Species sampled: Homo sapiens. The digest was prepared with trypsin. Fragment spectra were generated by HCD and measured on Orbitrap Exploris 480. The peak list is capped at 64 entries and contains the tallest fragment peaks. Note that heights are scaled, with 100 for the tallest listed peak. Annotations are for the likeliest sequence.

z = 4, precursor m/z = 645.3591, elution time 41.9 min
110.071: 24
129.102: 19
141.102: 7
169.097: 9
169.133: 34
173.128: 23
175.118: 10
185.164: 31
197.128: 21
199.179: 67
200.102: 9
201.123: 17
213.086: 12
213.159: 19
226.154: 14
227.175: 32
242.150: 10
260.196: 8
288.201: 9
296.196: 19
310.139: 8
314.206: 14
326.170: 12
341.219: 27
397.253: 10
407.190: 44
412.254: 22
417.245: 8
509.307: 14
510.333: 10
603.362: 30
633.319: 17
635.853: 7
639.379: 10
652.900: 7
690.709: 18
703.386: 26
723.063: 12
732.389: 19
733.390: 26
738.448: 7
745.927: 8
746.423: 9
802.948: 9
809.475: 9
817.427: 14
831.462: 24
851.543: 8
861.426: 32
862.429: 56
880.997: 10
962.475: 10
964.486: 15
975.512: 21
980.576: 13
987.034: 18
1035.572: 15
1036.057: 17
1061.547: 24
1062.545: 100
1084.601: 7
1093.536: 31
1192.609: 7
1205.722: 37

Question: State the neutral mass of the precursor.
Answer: Take the m/z, subtract 1.00728, multiply what remains by 4, and you get 2577.407 Da.

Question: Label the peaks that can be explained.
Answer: internal PPPD (407.190), y10 (1205.722), a2 (185.164), y10²⁺ (603.362), b3 (341.219), y15²⁺ (831.462), imm H (110.071), b4 (412.254), y1-H2O (129.102), b2 (213.159), y18²⁺ (987.034), y19³⁺ (690.709), y19²⁺ (1035.572), b5 (509.307), y8 (980.576), y20³⁺ (723.063), internal EVP (326.170), y16²⁺ (880.997), y4 (510.333), y5 (639.379), y3 (397.253), y13²⁺+i (746.423), y14²⁺ (802.948), y2 (260.196), y13²⁺ (745.927), internal PPD (310.139), y11²⁺ (652.900), y6 (738.448)

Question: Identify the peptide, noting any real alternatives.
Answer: {"VLQAPPPDVGNGEVPKELVELHLK": 0.99}
Probable co-eluting peptide: LLSIEVTDELR (2+, m/z 644.36): y1 (175.118), b2 (227.175), y2 (288.201), b3 (314.206), y3 (417.245), y5 (633.319), y6 (732.389), y7 (861.426), y9 (1061.547)